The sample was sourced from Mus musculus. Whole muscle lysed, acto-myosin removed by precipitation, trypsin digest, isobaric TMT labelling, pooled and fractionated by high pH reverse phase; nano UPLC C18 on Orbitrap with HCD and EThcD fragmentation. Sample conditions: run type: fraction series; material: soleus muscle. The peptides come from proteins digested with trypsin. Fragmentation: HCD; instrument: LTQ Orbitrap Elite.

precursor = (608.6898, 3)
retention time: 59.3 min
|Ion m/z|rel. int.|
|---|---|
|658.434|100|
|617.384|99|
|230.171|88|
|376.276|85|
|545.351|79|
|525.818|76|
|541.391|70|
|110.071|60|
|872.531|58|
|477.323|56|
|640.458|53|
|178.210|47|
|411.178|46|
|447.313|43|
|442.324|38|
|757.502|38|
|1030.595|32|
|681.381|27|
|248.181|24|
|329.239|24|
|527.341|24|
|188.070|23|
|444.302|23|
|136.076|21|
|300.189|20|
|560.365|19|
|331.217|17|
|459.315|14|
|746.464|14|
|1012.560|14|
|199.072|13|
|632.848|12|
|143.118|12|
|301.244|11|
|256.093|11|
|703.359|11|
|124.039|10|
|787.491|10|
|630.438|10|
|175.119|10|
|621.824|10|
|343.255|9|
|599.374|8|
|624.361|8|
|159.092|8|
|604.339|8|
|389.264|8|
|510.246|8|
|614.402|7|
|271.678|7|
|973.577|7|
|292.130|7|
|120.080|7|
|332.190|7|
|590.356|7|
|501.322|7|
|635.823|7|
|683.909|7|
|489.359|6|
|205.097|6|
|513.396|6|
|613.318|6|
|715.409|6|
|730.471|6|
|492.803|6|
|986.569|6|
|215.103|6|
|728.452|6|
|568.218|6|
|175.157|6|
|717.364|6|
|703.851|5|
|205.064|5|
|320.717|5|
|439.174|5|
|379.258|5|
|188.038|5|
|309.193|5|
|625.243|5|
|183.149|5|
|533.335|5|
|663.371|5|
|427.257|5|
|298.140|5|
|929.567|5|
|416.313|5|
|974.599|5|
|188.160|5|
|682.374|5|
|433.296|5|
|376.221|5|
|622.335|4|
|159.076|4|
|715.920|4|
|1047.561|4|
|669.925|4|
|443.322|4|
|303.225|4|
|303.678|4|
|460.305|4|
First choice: [TMT6plex]-TLTLVDTGIGM[Oxidation]TK[TMT6plex]
Reliability: 60%
Other contenders: [TMT6plex]-TLTIVDTGIGM[Oxidation]TK[TMT6plex] (confidence 40%)
Ions assigned for the leading candidate: {"tag ion": 230.171, "a1+": 303.225, "y3-H2O++": 303.678, "b1+": 331.217, "y4-H2O++": 332.190, "y1+": 376.276, "b2+": 444.302, "y2-H2O+": 459.315, "y2+": 477.323, "b3-H2O+": 527.341, "b3+": 545.351, "y3-CH4SO+": 560.365, "y4-CH4SO+": 617.384, "y3+": 624.361, "a4+": 630.438, "b4+": 658.434, "y4-H2O+": 663.371, "y4+": 681.381, "y11-NH3++": 682.374, "y5-CH4SO+": 730.471, "b5+": 757.502, "y6-CH4SO+": 787.491, "b6+": 872.531, "b7+": 973.577, "b8+": 1030.595}